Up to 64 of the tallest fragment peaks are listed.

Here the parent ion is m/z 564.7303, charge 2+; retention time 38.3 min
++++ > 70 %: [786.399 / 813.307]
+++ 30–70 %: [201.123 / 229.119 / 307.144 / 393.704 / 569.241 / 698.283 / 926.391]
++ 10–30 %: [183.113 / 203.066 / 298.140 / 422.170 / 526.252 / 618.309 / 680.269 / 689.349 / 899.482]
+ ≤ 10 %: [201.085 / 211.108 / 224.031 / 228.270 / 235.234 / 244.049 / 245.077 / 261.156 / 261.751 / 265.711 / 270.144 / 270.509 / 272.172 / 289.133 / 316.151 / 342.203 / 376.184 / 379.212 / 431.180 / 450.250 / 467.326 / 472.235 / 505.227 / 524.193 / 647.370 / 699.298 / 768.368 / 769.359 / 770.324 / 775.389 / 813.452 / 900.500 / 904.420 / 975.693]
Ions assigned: 183.113: internal SL-18 | 201.123: internal SL | 203.066: b2 | 229.119: internal LD | 245.077: internal DQ[+0.9840] | 289.133: y2-18 | 298.140: b3-18 | 307.144: y2 | 316.151: b3 | 422.170: y3 | 431.180: b4 | 505.227: internal LDQ[+0.9840]F | 569.241: y4 | 680.269: y5-18 | 698.283: y5 | 813.307: y6 | 926.391: y7
Best match: DSLDQ[+0.9840]FDC[+57.0215]K
Estimated probability: 99%
Modifications: deamidation on Q5 and carbamidomethylation on C8
Molecular formula: C46H69N11O20S
Calculated monoisotopic mass: 1127.4441 Da
Mass error: +1.7 ppm
Explained intensity: 61%
Taxon: Homo sapiens
Observed mass: 1127.446 Da

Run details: The biological material was derived from Homo sapiens. The protease here was trypsin. Fragment ions were generated by HCD.